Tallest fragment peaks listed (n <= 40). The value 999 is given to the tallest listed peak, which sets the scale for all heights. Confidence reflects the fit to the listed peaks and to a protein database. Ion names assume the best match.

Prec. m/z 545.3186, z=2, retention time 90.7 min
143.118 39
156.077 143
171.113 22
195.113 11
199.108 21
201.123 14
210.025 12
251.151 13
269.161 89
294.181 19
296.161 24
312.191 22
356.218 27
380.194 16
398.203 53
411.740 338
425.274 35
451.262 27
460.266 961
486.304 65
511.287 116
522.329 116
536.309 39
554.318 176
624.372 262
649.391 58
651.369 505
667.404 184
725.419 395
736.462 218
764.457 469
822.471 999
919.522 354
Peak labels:
143.118 a2
156.077 y1
171.113 b2
195.113 int(PP)
199.108 int(PT)
251.151 y2-H2O
269.161 y2
294.181 int(PTL-H2O)
296.161 int(PPT)
312.191 int(PTL)
356.218 int(LLE)
380.194 y3-H2O
398.203 y3
411.740 y7^2
425.274 int(PTLL)
451.262 y8-H2O^2
460.266 y8^2
511.287 y4
522.329 int(PPTLL)
536.309 parent-H2O^2
554.318 int(PTLLE)
624.372 y5
651.369 int(PPTLLE)
667.404 int(PTLLEL)
725.419 y6
822.471 y7
919.522 y8
Matches: {"GLPPTLLELH": 0.99}
Chemical formula: C51H84N12O14; Calculated monoisotopic mass: 1088.6230 Da; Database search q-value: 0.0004; Observed mass: 1088.623 Da; Cleavage: one end was not made by the enzyme; Residues whose order the peaks leave open: G1-L2

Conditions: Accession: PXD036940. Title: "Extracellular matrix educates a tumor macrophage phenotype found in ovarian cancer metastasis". Sample organism: Homo sapiens. Recorded for this sample: clinical group: ovarian cancer metastasis; extract: ECM enrichment, urea solubilization, trypsin digest. Proteolytic enzyme: trypsin. Note that the instrument was Q Exactive.